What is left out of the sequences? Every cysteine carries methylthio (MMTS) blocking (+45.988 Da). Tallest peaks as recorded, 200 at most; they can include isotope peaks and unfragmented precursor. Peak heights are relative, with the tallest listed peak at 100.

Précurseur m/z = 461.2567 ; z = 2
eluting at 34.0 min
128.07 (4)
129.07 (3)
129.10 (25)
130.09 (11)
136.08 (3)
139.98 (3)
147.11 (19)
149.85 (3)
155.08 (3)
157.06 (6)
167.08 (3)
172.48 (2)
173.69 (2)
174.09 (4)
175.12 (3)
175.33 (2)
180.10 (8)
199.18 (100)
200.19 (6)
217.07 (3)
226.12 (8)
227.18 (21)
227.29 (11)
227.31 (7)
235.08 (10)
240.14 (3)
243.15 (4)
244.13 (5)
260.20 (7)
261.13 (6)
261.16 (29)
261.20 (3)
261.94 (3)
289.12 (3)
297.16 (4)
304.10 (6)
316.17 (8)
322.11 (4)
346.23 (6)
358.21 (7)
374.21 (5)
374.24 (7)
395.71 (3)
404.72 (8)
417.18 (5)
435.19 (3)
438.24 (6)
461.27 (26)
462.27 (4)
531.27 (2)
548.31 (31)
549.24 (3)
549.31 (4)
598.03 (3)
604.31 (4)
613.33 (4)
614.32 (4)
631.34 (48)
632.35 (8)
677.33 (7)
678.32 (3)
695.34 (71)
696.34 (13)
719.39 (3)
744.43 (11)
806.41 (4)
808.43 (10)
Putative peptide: LIM(+15.99)SSINK
Assignment confidence: confident
Mods: oxidation on M3
Chemical formula: C39H72N10O13S
Calculated mass: 920.5001 Da
Backbone bonds with an ion: 6 of 7
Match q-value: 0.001
Stretches of unproven order: none
Fragment matches: 147.11 = y1, 261.16 = y2, 374.24 = y3, 548.31 = y5, 695.34 = y6, 808.43 = y7, 404.72 = y7^2, 227.18 = b2, 374.21 = b3, 129.10 = y1-H2O, 130.09 = y1-NH3, 243.15 = y2-H2O, 244.13 = y2-NH3, 631.34 = y6-CH4SO, 677.33 = y6-H2O, 678.32 = y6-NH3, 744.43 = y7-CH4SO, 395.71 = y7-H2O^2, 199.18 = a2, 217.07 = M(+15.99)S-H2O internal, 235.08 = M(+15.99)S internal, 261.13 = IM(+15.99) internal, 304.10 = M(+15.99)SS-H2O internal, 322.11 = M(+15.99)SS internal, 435.19 = IM(+15.99)SS internal, 200.19 = a2 M+1, 549.31 = y5 M+1, 632.35 = y6-CH4SO M+1, 696.34 = y6 M+1

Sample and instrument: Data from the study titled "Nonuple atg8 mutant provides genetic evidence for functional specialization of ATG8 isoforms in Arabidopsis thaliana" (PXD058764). Taxon: Arabidopsis thaliana. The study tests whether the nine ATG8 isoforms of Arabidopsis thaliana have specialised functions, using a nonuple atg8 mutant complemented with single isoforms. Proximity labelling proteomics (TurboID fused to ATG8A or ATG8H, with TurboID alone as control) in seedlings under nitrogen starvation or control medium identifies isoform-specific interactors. Conditions of this sample: strain: Col-0; material: seedlings, 7-day-old; extract: streptavidin pull-down of biotinylated proteins, on-bead trypsin digest. The enzyme used for digestion was trypsin. The instrument in this experiment was Orbitrap Exploris 480; ions were fragmented by HCD.